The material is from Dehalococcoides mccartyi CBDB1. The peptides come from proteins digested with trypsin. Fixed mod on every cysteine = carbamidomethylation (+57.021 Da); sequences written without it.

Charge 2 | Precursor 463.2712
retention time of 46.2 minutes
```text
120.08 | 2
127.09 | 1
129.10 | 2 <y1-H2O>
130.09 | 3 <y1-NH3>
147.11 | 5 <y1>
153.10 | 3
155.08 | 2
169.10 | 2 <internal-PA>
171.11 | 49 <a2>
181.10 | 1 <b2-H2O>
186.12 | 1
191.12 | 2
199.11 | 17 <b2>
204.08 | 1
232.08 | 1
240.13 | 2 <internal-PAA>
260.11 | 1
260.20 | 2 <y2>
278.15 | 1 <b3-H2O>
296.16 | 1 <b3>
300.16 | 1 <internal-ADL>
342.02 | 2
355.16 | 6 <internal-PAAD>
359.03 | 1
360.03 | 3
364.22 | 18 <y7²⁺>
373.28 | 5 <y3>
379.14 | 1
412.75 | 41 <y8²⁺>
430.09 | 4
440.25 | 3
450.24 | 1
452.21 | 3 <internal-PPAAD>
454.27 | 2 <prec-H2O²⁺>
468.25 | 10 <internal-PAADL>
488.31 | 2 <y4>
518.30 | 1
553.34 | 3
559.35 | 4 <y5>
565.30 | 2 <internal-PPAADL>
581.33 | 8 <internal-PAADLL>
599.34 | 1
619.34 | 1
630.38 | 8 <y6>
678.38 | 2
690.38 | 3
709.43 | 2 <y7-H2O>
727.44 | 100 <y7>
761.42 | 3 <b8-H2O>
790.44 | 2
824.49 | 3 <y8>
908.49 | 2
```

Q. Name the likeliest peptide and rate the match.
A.
* TPPAADLLK: 0.99

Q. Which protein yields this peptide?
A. Large ribosomal subunit protein uL11 (rplK, Q3ZXX7), residues 72 to 80.

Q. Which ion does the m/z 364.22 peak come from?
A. The annotation at m/z 364.22 is y7²⁺, which stands for the last 7 residues (PAADLLK), charge 2+.

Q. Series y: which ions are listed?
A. y1, y2, y3, y4, y5, y6, y7 and y8.